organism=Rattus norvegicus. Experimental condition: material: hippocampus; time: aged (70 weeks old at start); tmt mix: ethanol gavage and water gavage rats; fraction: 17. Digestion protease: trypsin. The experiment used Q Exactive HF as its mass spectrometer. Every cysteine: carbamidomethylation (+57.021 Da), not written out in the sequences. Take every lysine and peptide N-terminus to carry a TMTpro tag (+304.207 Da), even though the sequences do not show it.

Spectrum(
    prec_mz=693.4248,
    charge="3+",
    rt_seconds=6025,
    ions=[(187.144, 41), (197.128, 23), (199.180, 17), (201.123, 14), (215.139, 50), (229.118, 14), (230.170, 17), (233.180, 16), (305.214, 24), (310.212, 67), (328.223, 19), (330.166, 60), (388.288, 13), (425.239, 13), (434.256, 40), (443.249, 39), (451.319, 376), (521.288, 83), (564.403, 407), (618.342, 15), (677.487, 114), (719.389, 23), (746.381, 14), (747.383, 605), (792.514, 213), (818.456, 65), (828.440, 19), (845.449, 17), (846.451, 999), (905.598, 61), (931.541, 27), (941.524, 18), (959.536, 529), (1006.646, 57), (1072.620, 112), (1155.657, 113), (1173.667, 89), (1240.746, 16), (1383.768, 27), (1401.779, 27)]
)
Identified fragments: y1 (451.319) | y2 (564.403) | y3 (677.487) | y4 (792.514) | y5 (905.598) | y6 (1006.646) | b1 (434.256) | b2 (521.288) | b3 (618.342) | b4 (747.383) | b5 (846.451) | b6 (959.536) | b7 (1072.620) | b8 (1173.667) | b10 (1401.779) | b5-H2O (828.440) | b6-H2O (941.524) | b8-H2O (1155.657) | b10-H2O (1383.768) | a4 (719.389) | a5 (818.456) | a6 (931.541) | int LT-CO (187.144) | int LT-H2O (197.128) | int EV-CO (201.123) | int LT (215.139) | int EV (229.118) | int LLT-H2O (310.212) | int LLT (328.223) | int TLD (330.166) | int LTLD (443.249) | whole tag (305.214)
Interpretation: ESPEVLLTLDILK - 0.99
Mods: only the fixed ones | Molecular formula: C83[13C]14H166N16[15N]4O28 | Theoretical neutral mass: 2077.2532 Da | Error: -0.3 ppm | Intensity explained: 97% | Bonds covered: 12 of 12 | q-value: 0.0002